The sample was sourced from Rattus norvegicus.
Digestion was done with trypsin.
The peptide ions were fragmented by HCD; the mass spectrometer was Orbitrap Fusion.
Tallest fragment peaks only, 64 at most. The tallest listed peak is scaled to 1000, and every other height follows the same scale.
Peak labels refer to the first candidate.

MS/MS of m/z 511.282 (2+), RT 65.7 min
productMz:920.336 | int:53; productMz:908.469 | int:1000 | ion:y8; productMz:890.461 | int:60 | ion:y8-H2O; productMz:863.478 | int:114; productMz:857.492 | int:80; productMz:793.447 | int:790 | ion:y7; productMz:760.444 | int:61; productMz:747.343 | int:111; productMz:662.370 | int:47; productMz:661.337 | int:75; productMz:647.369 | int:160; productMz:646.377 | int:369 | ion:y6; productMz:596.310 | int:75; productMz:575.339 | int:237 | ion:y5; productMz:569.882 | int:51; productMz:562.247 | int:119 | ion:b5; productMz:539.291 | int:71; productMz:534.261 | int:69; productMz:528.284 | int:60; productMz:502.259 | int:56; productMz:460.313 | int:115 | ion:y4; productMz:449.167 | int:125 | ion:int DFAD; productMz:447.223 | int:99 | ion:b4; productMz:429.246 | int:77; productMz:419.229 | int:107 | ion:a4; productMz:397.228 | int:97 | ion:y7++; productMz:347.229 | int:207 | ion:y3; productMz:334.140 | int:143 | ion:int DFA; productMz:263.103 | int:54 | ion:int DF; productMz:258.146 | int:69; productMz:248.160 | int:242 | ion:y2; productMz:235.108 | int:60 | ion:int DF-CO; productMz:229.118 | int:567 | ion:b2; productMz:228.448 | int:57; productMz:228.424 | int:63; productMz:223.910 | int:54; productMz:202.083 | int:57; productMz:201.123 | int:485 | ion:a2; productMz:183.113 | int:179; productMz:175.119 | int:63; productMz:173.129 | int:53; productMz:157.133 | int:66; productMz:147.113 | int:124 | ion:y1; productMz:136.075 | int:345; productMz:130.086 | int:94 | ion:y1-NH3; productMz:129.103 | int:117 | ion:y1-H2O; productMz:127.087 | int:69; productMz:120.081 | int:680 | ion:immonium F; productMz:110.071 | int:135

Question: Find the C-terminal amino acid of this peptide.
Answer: Lysine, i.e. K.

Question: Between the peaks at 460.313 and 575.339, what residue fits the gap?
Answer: A difference of 115.026 is observed; it matches aspartate (D), residue mass 115.027.

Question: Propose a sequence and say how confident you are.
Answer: IDFADIVTK
Estimated confidence: almost certain

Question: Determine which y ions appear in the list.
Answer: y1, y2, y3, y4, y5, y6, y7 and y8.